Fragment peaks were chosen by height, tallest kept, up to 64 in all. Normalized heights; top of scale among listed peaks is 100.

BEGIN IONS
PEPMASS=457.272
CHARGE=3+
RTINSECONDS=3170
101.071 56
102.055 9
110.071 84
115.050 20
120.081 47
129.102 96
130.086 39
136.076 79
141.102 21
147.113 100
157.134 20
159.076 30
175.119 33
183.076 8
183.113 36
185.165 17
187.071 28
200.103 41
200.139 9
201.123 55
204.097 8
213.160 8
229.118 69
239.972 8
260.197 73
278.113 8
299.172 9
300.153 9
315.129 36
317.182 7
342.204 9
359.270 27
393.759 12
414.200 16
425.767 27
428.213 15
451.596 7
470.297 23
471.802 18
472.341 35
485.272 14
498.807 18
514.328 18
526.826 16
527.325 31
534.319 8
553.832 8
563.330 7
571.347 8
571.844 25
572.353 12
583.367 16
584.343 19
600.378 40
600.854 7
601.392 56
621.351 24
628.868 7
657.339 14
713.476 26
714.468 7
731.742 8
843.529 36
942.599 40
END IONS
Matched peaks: 147.113 is y1, 260.197 is y2, 601.392 is y5, 843.529 is y6, 942.599 is y7, 471.802 is y7 2+, 571.347 is y9 2+, 628.868 is y10 2+, 229.118 is b2, 300.153 is b3, 428.213 is b4, 129.102 is y1-H2O, 130.086 is y1-NH3, 526.826 is y8-H2O 2+, 527.325 is y8-NH3 2+, 201.123 is a2, 451.596 is precursor-NH3 3+, 299.172 is internal AQV, 315.129 is internal DAQ, 342.204 is internal ELV, 414.200 is internal DAQV, 485.272 is internal K[+114.0429]EL, 584.343 is internal VK[+114.0429]EL, 101.071 is Q immonium, 102.055 is E immonium
Likeliest peptide: LDAQVK[+114.0429]ELVLK [99%]
Modifications: a diglycine remnant of ubiquitin on K6 | Molecular formula: C61H108N16O19 | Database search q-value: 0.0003 | Neutral mass: 1368.794 Da

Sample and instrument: Taxon: Mus musculus. Proteolytic enzyme: trypsin. Measured on Q Exactive (HCD).